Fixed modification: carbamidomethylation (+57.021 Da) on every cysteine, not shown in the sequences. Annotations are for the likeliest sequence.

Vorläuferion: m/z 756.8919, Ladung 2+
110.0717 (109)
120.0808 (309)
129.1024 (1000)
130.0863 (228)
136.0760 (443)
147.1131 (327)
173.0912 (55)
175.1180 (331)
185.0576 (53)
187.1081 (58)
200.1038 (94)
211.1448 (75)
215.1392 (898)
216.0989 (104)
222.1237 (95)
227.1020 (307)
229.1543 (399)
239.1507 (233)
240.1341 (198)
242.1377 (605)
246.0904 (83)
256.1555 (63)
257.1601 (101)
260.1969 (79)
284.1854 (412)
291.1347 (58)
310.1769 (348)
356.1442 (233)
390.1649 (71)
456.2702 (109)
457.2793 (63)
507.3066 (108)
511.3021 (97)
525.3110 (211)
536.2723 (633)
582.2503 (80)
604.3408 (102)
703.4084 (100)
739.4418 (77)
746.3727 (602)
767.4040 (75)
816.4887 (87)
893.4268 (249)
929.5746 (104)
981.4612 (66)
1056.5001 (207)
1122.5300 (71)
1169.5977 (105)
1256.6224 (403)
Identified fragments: F immonium (120.0808), y1-H2O (129.1024), y1-NH3 (130.0863), Y immonium (136.0760), y1 (147.1131), b2-H2O (239.1507), b2-NH3 (240.1341), b2 (257.1601), y2 (260.1969), internal PEE (356.1442), b4 (457.2793), y6 (746.3727), b6 (767.4040), y7 (893.4268), y8 (1056.5001), b9 (1122.5300), y9 (1169.5977), y10 (1256.6224)
Candidates: {"KQSLYFPEEMLK": "99%"}
Modified residues: none
Elemental formula: C70H109N15O20S
Theoretical neutral mass: 1511.7694 Da
Error: -0.1 ppm
Share of listed intensity explained: 45%
Bond coverage: 8 of 11
Precursor neutral mass: 1511.769 Da
Residues whose order the peaks leave open: K1-Q2, P7-E9

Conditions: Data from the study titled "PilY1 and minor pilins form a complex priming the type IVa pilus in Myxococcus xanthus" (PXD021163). Biological source: Myxococcus xanthus DK 1622. Experimental condition: strain: DK1622 derivative. The peptides come from proteins digested with trypsin. The mass spectrometer used for acquisition was Q Exactive.